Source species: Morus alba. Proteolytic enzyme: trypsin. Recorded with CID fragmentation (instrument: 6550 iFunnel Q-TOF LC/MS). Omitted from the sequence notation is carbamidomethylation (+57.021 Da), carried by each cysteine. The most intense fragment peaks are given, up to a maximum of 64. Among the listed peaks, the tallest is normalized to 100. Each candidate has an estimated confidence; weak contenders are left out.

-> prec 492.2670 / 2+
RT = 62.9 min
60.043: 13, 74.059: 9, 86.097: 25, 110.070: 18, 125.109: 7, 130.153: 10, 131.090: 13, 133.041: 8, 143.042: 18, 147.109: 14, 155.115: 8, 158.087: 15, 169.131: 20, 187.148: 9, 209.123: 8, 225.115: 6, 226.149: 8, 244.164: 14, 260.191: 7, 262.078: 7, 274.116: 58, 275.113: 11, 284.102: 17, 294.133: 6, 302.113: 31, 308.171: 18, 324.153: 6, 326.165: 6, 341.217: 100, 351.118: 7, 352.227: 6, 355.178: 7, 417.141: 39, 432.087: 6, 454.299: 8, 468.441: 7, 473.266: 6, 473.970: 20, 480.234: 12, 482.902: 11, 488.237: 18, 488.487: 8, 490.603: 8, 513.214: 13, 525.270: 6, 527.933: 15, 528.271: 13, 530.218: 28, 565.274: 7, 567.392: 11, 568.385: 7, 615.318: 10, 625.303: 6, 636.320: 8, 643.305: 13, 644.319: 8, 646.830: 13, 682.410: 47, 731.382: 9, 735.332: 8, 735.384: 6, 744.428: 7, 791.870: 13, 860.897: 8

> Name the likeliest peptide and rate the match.
DWDLLPPK (99%)

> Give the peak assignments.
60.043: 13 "unknown", 74.059: 9 "unknown", 86.097: 25 "immonium L/I", 110.070: 18 "unknown", 125.109: 7 "unknown", 130.153: 10 "unknown", 131.090: 13 "unknown", 133.041: 8 "unknown", 143.042: 18 "unknown", 147.109: 14 "unknown", 155.115: 8 "unknown", 158.087: 15 "unknown", 169.131: 20 "unknown", 187.148: 9 "unknown", 209.123: 8 "unknown", 225.115: 6 "unknown", 226.149: 8 "unknown", 244.164: 14 "y2+", 260.191: 7 "unknown", 262.078: 7 "unknown", 274.116: 58 "a2+", 275.113: 11 "unknown", 284.102: 17 "b2-H2O+", 294.133: 6 "unknown", 302.113: 31 "b2+", 308.171: 18 "unknown", 324.153: 6 "unknown", 326.165: 6 "unknown", 341.217: 100 "y3+", 351.118: 7 "unknown", 352.227: 6 "unknown", 355.178: 7 "unknown", 417.141: 39 "b3+", 432.087: 6 "unknown", 454.299: 8 "y4+", 468.441: 7 "unknown", 473.266: 6 "unknown", 473.970: 20 "unknown", 480.234: 12 "unknown", 482.902: 11 "unknown", 488.237: 18 "unknown", 488.487: 8 "unknown", 490.603: 8 "unknown", 513.214: 13 "unknown", 525.270: 6 "unknown", 527.933: 15 "unknown", 528.271: 13 "unknown", 530.218: 28 "b4+", 565.274: 7 "unknown", 567.392: 11 "y5+", 568.385: 7 "unknown", 615.318: 10 "unknown", 625.303: 6 "b5-H2O+", 636.320: 8 "unknown", 643.305: 13 "b5+", 644.319: 8 "unknown", 646.830: 13 "unknown", 682.410: 47 "y6+", 731.382: 9 "unknown", 735.332: 8 "unknown", 735.384: 6 "unknown", 744.428: 7 "unknown", 791.870: 13 "unknown", 860.897: 8 "unknown"

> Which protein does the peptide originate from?
Calreticulin (L484_004111, W9RAX3, Morus notabilis), residues 205 to 212.

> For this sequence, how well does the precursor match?
The computed m/z is 492.2635; the error is therefore +7.2 ppm.